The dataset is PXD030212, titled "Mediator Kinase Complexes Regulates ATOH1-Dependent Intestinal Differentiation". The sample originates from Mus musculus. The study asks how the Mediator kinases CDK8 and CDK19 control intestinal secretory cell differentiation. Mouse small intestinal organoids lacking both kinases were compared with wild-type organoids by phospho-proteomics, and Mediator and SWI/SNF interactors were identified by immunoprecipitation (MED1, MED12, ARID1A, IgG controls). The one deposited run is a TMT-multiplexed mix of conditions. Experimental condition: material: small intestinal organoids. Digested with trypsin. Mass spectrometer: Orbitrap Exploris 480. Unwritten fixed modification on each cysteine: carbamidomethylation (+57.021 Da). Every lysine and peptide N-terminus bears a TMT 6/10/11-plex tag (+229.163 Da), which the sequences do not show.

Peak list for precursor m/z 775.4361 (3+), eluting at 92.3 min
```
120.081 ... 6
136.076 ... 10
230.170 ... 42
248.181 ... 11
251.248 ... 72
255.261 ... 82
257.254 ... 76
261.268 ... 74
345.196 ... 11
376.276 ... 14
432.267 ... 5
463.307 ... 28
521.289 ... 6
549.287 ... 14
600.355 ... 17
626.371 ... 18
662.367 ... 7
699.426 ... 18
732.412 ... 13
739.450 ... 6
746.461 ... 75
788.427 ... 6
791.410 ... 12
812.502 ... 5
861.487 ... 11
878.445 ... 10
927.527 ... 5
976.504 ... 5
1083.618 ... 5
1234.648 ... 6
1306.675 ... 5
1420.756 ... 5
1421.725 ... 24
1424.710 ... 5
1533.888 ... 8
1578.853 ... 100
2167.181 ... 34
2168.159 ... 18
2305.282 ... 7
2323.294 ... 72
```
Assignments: y1 = 376.276, y2 = 463.307, y5 = 746.461, y6 = 861.487, y10 = 1533.888, b1 = 345.196, b3 = 549.287, b4 = 662.367, b5 = 791.410, b6 = 878.445, b9++ = 732.412, b10 = 1578.853, a3 = 521.289, immonium F = 120.081, intact tag = 230.170
Peptide candidates:
#1 N[Deamidated]GFIQ[Deamidated]SLKDDPSVSK (confidence 0.99)
Formula: C95[13C]12H173N20[15N]3O33; Species: Staphylococcus aureus; Neutral mass: 2323.286 Da; Residues whose order the peaks leave open: G2-F3, L7-D9, P11-V13